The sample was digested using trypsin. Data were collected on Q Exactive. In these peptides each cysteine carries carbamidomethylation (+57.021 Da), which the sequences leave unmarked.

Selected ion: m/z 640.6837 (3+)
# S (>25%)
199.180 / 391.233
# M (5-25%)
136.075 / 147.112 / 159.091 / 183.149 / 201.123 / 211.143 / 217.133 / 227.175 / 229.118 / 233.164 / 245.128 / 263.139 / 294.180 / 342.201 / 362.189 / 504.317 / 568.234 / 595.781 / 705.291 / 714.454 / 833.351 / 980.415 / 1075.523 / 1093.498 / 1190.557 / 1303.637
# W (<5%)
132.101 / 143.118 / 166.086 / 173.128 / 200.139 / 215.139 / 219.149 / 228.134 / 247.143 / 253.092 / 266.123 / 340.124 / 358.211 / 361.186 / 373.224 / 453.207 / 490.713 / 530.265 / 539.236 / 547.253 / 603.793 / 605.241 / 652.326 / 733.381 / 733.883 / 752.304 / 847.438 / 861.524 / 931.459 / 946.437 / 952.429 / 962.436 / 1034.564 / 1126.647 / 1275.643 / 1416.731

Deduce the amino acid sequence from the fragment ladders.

Taking the precursor at m/z 640.6837 with its charge of 3+, we get a neutral mass of 1919.029 Da.

The y-ion series, read from the C-terminus, with a start of 19.018 (water plus a proton):
y1 147.112: +128.094 = K
y2 294.180: +147.068 = F
y3 391.233: +97.053 = P
y4 504.317: +113.084 = L/I
y6 714.454: +210.137 = a gap (could be L/I + P, in either order)
y7 861.524: +147.070 = F
y9 1126.647: +265.123 = a gap (could be H + Q, in either order)
Remaining mass between the last y ion and MH+: 793.39 = a stretch of undetermined residues

b ladder from the N-terminus, baseline proton = 1.007:
b2 227.175: +226.168 = maybe L/I + L/I
b3 342.201: +115.026 = D
b? 931.459: +589.258 = a stretch of undetermined residues
b? 1303.637: +372.178 = maybe W + W
b? 1416.731: +113.094 = L/I

From b 342.201, y 1126.647 and the neutral mass: 452.20 = a stretch of undetermined residues
From b 931.459, y 1126.647 and the neutral mass: 137.06 = H
From b 931.459, y 861.524 and the neutral mass: 128.06 = Q
From b 1303.637, y 714.454 and the neutral mass: 97.05 = P

Putting the steps together: (226.168 Da)D(452.20 Da)HQFPLLPFK. This is not a full sequence. L stands for leucine or isoleucine, which have the same mass.

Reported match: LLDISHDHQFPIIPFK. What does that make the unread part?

LL weighs 226.168, for the gap of 226.168.
ISHD weighs 452.202, for the gap of 452.20.
Its calculated mass is 1919.031 Da, and the precursor gives 1919.029.

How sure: 0.99
Fragment matches:
y3+	391.233
a2+	199.180
int FP-CO	217.133
y2+	294.180
y1+	147.112
int FP	245.128
y6+	714.454
b3+	342.201
b2+	227.175
b11+	1303.637
y4+	504.317
int PI-CO	183.149
int PI	211.143
int IS	201.123
int LD	229.118
y7+	861.524
b11++	652.326
b10++	603.793
y14++	847.438
b8+	931.459
b9++	530.265
int HD	253.092
int SHD	340.124
y3-H2O+	373.224
b12+	1416.731
y12++ isotope	733.883
a11+	1275.643
int FPI	358.211
y12++	733.381
int DISH	453.207
int IS-CO	173.128
int HQ	266.123
y9+	1126.647